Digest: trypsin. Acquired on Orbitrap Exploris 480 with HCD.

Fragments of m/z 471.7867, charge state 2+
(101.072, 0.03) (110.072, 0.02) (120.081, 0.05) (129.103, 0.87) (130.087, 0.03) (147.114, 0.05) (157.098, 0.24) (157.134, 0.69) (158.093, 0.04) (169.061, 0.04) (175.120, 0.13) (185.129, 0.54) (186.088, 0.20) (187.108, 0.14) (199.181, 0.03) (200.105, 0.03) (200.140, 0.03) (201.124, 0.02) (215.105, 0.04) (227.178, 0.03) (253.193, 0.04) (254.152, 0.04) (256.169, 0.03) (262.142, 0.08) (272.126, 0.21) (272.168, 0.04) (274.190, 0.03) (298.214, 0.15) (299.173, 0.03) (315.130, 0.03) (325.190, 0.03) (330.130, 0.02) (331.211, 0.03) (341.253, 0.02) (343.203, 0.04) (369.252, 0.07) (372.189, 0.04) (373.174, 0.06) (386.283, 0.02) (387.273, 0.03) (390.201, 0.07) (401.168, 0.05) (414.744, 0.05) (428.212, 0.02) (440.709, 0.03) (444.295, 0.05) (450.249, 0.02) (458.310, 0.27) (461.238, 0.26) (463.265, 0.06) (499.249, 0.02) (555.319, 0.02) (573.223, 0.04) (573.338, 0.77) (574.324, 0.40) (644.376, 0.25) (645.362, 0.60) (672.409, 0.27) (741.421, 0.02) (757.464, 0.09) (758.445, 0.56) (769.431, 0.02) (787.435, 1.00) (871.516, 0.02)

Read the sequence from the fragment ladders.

Converting the precursor at m/z 471.7867 (2+) to neutral mass gives 941.559 Da.

Stepping through the y ions from the C-terminus, beginning from water plus a proton (19.018):
y1 147.114: +128.096 = K
y2 262.142: +115.028 = D
y3 390.201: +128.059 = Q
y4 461.238: +71.037 = A
y5 574.324: +113.086 = L/I
y6 645.362: +71.038 = A
y7 758.445: +113.083 = L/I
From the last y ion up to MH+: 184.12 = a gap consistent with A + L/I

b series, N-terminal residue first, counted from a proton (1.007):
b2 185.129: +184.122 = a gap consistent with A + L/I
b3 298.214: +113.085 = L/I
b4 369.252: +71.038 = A

Putting the steps together: [184.122]LALAQDK. This is not a full sequence. L is written for L/I.

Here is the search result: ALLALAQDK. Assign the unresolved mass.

AL accounts for the 184.122 gap (calc. 184.121).
Peptide mass: 941.555 Da (calculated).

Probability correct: 99%
Fragment ions: 147.114: y1, 262.142: y2, 390.201: y3, 461.238: y4, 574.324: y5, 645.362: y6, 758.445: y7, 185.129: b2, 298.214: b3, 369.252: b4, 129.103: y1-H2O, 130.087: y1-NH3, 372.189: y3-H2O, 373.174: y3-NH3, 741.421: y7-NH3, 157.134: a2, 199.181: int. LL-CO, 200.105: int. AQ, 227.178: int. LL, 256.169: int. ALA, 315.130: int. AQD, 101.072: imm. Q
Another precursor seems to contribute: GVDVDAIVR (2+, m/z 472.27): 157.098: b2, 175.120: y1, 272.126: b3, 274.190: y2, 387.273: y3, 458.310: y4, 573.338: y5, 672.409: y6, 787.435: y7